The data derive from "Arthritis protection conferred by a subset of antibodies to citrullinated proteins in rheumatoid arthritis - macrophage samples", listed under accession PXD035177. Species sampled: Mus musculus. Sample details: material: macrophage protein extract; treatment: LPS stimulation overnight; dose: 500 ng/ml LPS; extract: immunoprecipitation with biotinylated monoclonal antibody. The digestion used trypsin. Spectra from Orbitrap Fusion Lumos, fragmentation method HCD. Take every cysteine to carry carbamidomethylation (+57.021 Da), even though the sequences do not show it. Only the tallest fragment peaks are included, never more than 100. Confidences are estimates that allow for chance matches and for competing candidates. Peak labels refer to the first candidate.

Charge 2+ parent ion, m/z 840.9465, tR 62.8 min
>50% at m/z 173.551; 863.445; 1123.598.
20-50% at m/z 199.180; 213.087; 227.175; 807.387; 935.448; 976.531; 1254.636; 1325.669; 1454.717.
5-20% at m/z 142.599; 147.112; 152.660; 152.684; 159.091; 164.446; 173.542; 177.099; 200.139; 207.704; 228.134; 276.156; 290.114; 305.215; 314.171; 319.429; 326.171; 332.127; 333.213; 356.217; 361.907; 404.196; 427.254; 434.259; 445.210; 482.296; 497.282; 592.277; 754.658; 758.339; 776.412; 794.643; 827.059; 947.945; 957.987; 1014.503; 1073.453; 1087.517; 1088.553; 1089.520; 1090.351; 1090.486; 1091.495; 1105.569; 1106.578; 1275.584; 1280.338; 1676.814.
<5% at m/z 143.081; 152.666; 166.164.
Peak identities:
y1 +K	147.112
y3 +SV	333.213
y4 +T	434.259
y7 +NEV	776.412
y8 +S	863.445
y9 +L	976.531
y10 +F	1123.598
y11 +M	1254.636
y12 +A	1325.669
y13 +E	1454.717
b2 +LL	227.175
b3 +E	356.217
b4 +A	427.254
y10-17	1106.578
a2	199.180
int LEA	314.171
int EAM	332.127
int LEAM	445.210
Proposed peptides:
1. LLEAMFLSNEVTSVK | secure
PTMs: none
Molecular formula: C75H125N17O24S
Backbone bonds with an ion: 10 of 14
Species: Mus musculus
Observed mass: 1679.878 Da